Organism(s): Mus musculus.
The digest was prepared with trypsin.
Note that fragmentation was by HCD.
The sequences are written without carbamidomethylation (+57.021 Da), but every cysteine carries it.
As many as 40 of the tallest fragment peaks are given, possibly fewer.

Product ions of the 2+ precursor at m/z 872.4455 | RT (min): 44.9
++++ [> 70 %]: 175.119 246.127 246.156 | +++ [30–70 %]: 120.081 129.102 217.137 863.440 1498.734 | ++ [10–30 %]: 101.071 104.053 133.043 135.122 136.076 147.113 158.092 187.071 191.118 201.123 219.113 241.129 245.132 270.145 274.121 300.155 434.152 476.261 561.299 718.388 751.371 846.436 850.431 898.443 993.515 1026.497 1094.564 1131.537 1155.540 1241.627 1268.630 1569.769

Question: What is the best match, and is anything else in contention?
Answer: FATRLEQFTFQEAR
How sure: firm, 99%

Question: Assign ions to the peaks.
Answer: 246.156 y2 | 175.119 y1 | 863.440 precursor-H2O^2 | 120.081 immonium F | 1498.734 b12 | 1026.497 y8 | 1155.540 y9 | 1268.630 y10 | 718.388 b6 | 476.261 b4 | 1094.564 b9 | 219.113 b2 | 101.071 immonium Q | 1241.627 b10 | 158.092 y1-NH3 | 751.371 y6 | 898.443 y7 | 191.118 a2 | 993.515 b8 | 1569.769 b13